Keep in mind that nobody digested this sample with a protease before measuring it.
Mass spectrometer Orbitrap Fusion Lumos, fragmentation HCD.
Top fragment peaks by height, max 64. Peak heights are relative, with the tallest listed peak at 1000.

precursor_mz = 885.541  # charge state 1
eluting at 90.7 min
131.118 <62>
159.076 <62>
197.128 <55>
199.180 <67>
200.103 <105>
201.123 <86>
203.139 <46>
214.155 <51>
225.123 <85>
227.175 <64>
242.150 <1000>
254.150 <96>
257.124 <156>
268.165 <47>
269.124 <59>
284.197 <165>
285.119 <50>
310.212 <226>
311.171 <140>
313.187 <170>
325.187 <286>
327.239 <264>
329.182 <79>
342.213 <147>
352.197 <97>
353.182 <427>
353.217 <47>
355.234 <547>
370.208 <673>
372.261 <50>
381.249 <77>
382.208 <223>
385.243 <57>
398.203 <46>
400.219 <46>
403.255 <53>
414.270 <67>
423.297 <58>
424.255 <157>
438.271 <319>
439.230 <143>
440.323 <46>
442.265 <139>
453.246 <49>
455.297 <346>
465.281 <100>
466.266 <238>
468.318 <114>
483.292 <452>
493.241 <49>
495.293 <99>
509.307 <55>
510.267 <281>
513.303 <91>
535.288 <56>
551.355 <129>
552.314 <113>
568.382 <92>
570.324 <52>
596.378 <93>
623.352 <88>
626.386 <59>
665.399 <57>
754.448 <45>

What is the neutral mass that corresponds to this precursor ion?
Take the m/z, subtract 1.00728, multiply what remains by 1, and you get 884.534 Da.

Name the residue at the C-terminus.
Leucine or isoleucine (L/I).

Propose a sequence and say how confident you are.
IQAGLLSAL
Confidence: 95%

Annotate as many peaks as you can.
203.139,y2
403.255,y4
242.150,b2
313.187,b3
370.208,b4
483.292,b5
596.378,b6
754.448,b8
385.243,y4-H2O
626.386,y7-H2O
352.197,b4-H2O
353.182,b4-NH3
465.281,b5-H2O
466.266,b5-NH3
665.399,b7-H2O
214.155,a2
342.213,a4
455.297,a5
568.382,a6
257.124,int QAG
284.197,int GLL
355.234,int AGLL